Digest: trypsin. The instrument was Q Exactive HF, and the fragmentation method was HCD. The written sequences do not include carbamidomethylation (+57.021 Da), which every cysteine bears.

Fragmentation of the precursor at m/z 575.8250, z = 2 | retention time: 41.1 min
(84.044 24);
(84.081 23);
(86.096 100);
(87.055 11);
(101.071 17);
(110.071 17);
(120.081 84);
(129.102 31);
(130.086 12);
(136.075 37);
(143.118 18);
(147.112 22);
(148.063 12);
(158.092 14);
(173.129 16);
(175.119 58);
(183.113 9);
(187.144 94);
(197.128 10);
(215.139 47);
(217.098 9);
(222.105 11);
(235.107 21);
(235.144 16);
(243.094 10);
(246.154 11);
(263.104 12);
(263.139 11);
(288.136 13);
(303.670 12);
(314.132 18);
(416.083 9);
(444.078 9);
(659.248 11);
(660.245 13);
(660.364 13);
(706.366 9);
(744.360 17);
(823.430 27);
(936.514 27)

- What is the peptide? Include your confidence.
  TIIYLDREK [0.99]

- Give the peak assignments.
  147.112: y1 +K, 660.364: y5, 823.430: y6 +Y, 936.514: y7 +I, 215.139: b2 +TI, 129.102: y1-H2O, 130.086: y1-NH3, 197.128: b2-H2O, 187.144: a2, 84.044: E-H2O immonium, 84.081: K-NH3 immonium, 86.096: L/I immonium, 136.075: Y immonium

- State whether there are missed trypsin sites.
  1, C-terminal to R7.

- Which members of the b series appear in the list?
  b2.